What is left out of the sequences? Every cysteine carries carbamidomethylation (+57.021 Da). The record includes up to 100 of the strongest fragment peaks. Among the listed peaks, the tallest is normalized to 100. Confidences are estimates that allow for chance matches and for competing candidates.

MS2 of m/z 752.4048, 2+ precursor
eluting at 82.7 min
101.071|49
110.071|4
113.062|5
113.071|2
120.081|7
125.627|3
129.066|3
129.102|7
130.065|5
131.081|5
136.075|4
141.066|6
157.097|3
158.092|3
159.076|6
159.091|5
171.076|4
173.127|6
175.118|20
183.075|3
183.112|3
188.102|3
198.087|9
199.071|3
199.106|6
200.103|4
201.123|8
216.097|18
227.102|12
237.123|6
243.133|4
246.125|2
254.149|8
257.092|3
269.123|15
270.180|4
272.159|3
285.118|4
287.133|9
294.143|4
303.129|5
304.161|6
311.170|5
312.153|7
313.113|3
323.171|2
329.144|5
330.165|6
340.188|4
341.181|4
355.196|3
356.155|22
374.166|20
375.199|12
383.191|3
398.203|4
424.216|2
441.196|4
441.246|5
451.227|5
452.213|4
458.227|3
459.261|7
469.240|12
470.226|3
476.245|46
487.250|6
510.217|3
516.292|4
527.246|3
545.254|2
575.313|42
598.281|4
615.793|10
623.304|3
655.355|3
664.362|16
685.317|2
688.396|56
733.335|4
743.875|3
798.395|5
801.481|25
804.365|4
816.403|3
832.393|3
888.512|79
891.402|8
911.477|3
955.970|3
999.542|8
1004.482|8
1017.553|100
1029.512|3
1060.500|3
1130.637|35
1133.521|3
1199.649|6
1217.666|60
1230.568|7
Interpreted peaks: y1 +R (175.118), y2 +E (304.161), y3 +A (375.199), y4 +T (476.245), y5 +V (575.313), y6 +L (688.396), y7 +L (801.481), y8 +S (888.512), y9 +E (1017.553), y10 +L (1130.637), y11 +S (1217.666), b2 +AS (159.076), b3 +Q (287.133), b4 +S (374.166), b5 +L (487.250), b8 +ESL (816.403), y1-NH3 (158.092), y9-H2O (999.542), y11-H2O (1199.649), y12-H2O++ (664.362), b2-H2O (141.066), b3-H2O (269.123), b4-H2O (356.155), b5-H2O (469.240), b5-NH3 (470.226), b6-H2O (598.281), b7-H2O (685.317), b8-H2O (798.395), b9-H2O (911.477), a2 (131.081), SL-CO internal (173.127), SL-H2O internal (183.112), SQ-CO internal (188.102), SQ-H2O internal (198.087), SL internal (201.123), SQ internal (216.097), LE internal (243.133), VTA-H2O internal (254.149), VTA internal (272.159), SQS-H2O internal (285.118), SQS internal (303.129), SLE-H2O internal (312.153), SLE internal (330.165), QSLE internal (458.227), immonium Q (101.071)
Sequences that fit:
* ASQSLESLLVTAER | 0.99
Precursor error: +0.7 ppm; Share of listed intensity explained: 77%; Cleavages seen: 12 of 13; Observed mass: 1502.795 Da

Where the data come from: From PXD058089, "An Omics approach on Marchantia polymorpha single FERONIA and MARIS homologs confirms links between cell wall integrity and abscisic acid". The sample was taken from Marchantia polymorpha. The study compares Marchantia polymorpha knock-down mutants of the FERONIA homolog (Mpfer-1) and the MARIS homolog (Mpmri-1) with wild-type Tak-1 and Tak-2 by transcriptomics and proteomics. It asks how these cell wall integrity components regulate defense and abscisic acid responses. The digestion used trypsin. Data were collected with HCD fragmentation on Q Exactive Plus.